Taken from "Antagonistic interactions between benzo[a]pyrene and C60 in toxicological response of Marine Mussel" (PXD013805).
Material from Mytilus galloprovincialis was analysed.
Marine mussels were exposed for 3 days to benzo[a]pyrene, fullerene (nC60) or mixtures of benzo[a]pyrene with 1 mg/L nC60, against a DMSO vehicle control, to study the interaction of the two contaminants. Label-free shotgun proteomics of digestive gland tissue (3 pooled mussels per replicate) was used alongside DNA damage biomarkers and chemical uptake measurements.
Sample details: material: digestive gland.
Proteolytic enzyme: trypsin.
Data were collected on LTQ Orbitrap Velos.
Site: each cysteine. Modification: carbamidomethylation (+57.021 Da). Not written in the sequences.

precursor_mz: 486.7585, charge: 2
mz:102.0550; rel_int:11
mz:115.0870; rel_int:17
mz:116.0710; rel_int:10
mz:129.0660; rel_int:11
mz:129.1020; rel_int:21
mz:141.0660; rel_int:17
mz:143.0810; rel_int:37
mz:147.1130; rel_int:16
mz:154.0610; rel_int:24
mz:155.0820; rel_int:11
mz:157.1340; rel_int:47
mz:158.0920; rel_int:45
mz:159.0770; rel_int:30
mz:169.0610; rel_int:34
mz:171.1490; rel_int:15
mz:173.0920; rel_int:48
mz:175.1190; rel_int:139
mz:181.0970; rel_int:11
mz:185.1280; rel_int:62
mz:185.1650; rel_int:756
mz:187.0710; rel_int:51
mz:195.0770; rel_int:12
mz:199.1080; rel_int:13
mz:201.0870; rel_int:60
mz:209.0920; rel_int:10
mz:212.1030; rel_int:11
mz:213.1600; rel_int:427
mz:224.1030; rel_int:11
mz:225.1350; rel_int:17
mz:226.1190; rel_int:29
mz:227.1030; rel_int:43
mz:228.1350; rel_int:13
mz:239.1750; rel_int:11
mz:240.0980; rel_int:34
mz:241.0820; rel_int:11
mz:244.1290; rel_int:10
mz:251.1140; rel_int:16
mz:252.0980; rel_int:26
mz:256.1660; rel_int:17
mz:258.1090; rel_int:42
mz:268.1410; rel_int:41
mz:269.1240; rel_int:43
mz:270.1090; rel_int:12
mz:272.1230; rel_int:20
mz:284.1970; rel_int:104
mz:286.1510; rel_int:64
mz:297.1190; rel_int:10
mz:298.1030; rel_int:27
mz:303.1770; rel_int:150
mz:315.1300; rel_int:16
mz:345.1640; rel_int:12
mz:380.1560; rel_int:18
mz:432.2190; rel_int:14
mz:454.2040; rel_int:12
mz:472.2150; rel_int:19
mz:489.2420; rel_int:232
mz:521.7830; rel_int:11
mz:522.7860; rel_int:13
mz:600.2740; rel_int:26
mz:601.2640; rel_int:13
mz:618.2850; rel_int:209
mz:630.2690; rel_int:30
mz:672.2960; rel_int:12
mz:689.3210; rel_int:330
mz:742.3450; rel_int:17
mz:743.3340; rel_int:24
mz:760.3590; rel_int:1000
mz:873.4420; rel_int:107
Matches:
1) VLAAEGEQR, 0.65
2) VIAAEGEQR, 0.35
The I/L forms fit the peaks equally well.
Precursor neutral mass: 971.502 Da
Assignments for the first candidate:
760.3590	y7
185.1650	a2
213.1600	b2
689.3210	y6
489.2420	y4
618.2850	y5
303.1770	y2
175.1190	y1
873.4420	y8
284.1970	b3
286.1510	y2-NH3
185.1280	int(LA)
201.0870	int(AE)
187.0710	int(EG)
173.0920	int(AE-CO)
157.1340	int(LA-CO)
158.0920	y1-NH3
258.1090	int(EQ)
143.0810	int(AA)
240.0980	int(EQ-H2O)
169.0610	int(EG-H2O)
159.0770	int(EG-CO)
600.2740	y5-H2O
743.3340	y7-NH3
272.1230	int(AAE)
472.2150	y4-NH3
256.1660	int(LAA)
115.0870	int(AA-CO)
742.3450	y7-H2O
315.1300	int(GEQ)
432.2190	y3
601.2640	y5-NH3
672.2960	y6-NH3
345.1640	y6^2
102.0550	immonium E
297.1190	int(GEQ-H2O)